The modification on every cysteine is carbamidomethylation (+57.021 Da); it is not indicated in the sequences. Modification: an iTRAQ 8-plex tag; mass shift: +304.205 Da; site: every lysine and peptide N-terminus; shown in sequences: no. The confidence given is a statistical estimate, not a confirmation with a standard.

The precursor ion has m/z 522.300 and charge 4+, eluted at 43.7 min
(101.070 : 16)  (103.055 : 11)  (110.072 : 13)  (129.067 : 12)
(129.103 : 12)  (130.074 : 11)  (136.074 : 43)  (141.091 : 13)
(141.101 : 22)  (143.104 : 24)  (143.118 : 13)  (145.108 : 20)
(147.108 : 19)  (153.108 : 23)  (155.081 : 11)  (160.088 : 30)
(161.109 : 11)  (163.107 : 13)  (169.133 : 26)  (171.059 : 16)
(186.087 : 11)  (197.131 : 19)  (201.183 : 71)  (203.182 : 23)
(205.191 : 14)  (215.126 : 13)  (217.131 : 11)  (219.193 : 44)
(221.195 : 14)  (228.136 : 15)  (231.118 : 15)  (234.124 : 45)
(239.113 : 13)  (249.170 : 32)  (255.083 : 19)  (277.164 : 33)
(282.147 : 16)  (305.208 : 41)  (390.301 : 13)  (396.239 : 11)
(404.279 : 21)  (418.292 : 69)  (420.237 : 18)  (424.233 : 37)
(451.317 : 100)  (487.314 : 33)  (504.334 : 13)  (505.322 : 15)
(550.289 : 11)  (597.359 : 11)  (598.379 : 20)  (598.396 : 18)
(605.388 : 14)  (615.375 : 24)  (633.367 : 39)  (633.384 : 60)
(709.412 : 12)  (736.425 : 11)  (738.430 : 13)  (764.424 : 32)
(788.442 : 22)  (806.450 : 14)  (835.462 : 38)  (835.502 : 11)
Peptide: LSQMAVQGLQQFK
Probability correct: 0.99
PTMs: only the fixed ones | Chemical formula: C79[13C]14H156N24[15N]2O25S | Bonds covered: 7 of 12 | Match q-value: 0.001 | From protein: Translocation protein SEC63 homolog (Sec63, Q8VHE0) | Location: 369-381 | Protein's organism: Mus musculus | Order not shown by the fragments: V6-Q11
Fragment assignments: Imm-Q = 101.070, cleaved tag = 305.208, a1 = 390.301, b1 = 418.292, y1 = 451.317, b2-H2O = 487.314, b2 = 505.322, y2 = 598.379, a3 = 605.388, b3-H2O = 615.375, b3 = 633.384, y3-NH3 = 709.412, a4 = 736.425, b4 = 764.424, b5 = 835.462

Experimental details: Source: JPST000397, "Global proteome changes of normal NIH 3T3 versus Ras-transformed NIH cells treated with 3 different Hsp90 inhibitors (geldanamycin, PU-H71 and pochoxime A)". Sample origin: Mus musculus. Sample conditions: material: cultured fibroblast cells; time: 24 h treatment; medium: DMEM with 10% fetal bovine serum; mixed in run: normal NIH-3T3 and Ras-transformed NIH-3T3 cells treated with vehicle (DMSO), geldanamycin, PU-H71 or pochoxime A. The proteins were cleaved with trypsin. The measurements were made on TripleTOF 5600.